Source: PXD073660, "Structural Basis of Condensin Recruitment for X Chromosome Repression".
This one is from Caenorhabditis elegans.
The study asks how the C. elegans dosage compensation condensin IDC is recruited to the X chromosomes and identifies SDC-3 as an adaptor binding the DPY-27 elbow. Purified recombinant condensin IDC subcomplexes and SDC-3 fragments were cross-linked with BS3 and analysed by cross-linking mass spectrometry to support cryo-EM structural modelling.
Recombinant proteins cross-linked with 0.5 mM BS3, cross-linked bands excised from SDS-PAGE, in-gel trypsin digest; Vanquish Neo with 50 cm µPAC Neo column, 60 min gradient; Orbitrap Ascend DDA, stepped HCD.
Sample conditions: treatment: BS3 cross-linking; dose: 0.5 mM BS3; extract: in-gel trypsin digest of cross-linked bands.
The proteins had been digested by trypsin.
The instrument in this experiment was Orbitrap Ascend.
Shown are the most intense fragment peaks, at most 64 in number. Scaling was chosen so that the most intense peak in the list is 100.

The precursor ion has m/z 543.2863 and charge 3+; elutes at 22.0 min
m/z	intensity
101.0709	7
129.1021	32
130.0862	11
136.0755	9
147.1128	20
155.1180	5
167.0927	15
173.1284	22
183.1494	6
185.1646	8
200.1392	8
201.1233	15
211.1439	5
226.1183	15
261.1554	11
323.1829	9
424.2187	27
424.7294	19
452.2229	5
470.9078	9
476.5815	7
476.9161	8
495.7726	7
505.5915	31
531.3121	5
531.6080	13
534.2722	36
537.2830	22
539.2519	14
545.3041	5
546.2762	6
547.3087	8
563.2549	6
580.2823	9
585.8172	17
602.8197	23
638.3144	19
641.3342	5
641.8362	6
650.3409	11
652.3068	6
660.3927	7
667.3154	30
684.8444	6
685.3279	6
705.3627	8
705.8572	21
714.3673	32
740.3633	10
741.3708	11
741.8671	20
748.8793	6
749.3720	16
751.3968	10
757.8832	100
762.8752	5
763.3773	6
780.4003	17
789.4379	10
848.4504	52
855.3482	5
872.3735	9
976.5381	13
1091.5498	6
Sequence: LSQEH[Carbamidomethyl]KPLVDYNK
Reliability: 0.85
Also possible: something else, 0.15
Chemical formula: C72H114N20O23 | Theoretical neutral mass: 1626.8366 Da | Matched intensity: 72% | Backbone bonds with an ion: 12 of 12 | Observed mass: 1626.837 Da
Peak annotations: 101.07 Q immonium, 129.10 y1-H2O, 130.09 y1-NH3, 136.08 Y immonium, 147.11 y1, 173.13 a2, 183.15 internal-PL-CO, 201.12 b2, 211.14 internal-PL, 261.16 y2, 323.18 internal-H[Carbamidomethyl]K, 424.22 y3, 424.73 y7 2+, 452.22 internal-EH[Carbamidomethyl]K, 476.58 y11 3+, 476.92 y11 3+ iso1, 495.77 b8 2+, 505.59 y12 3+, 537.28 prec-H2O 3+, 545.30 b9 2+, 580.28 internal-QEH[Carbamidomethyl]K, 585.82 y9 2+, 602.82 b10 2+, 638.31 y5, 641.33 y10-H2O 2+, 641.84 y10-H2O 2+ iso1, 650.34 y10 2+, 652.31 b5, 705.36 y11-H2O 2+, 705.86 y11-NH3 2+, 714.37 y11 2+, 741.37 b12 2+, 748.88 y12-H2O 2+, 749.37 y12-NH3 2+, 751.40 y6, 757.88 y12 2+, 763.38 b6-NH3, 780.40 b6, 848.45 y7, 976.54 y8